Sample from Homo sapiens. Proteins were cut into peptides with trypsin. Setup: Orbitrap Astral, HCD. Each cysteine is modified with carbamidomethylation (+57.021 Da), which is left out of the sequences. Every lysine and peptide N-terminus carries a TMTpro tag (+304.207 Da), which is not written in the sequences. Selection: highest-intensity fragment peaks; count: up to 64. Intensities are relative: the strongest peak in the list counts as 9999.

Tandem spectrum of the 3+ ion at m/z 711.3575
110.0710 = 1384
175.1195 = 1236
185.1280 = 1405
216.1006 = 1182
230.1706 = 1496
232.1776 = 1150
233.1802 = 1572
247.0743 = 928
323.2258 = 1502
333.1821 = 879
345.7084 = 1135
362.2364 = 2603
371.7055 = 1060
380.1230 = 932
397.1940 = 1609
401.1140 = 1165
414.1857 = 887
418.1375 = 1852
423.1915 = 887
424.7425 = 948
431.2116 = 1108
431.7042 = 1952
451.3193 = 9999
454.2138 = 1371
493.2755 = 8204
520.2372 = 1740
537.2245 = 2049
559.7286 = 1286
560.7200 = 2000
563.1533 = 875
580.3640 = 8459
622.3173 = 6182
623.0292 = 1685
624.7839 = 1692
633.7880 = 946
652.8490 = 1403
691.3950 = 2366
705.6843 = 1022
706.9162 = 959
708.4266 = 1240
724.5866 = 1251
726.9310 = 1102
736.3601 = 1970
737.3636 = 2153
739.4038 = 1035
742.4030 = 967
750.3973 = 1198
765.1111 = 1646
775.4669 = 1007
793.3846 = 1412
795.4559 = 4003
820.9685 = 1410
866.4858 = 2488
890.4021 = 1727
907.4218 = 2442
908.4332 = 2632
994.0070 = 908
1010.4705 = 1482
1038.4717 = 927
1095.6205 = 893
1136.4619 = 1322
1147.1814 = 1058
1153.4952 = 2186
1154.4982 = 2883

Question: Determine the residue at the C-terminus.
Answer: That is lysine (K).

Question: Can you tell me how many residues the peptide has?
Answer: Residues: 14.

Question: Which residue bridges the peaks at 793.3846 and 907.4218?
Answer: Peak-to-peak difference 114.0372; matches asparagine (N), residue mass 114.0429.

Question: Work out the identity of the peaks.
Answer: 185.13 internal LA, 247.07 internal MD, 345.71 y3-H2O 2+, 362.24 b1, 418.14 internal GNMD, 424.74 y5-H2O 2+, 451.32 y1, 493.28 b2, 580.36 y2, 622.32 b3, 691.40 y3-NH3, 705.68 parent-NH3 3+, 708.43 y3, 736.36 b4, 793.38 b5, 795.46 y4, 866.49 y5, 890.40 b6-NH3, 907.42 b6, 908.43 b6 M+1, 1010.47 a7, 1038.47 b7, 1136.46 b8-NH3, 1153.50 b8, 1154.50 b8 M+1

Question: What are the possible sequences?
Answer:
  GMENGNMDLASQEK (confidence 0.99)

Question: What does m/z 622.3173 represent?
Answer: The ion b3 gives the peak at m/z 622.3173; it corresponds to the first 3 residues (GME), charge 1+.

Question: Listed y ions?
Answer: y1, y2, y3, y4 and y5.

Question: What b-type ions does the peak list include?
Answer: b1, b2, b3, b4, b5, b6, b7 and b8.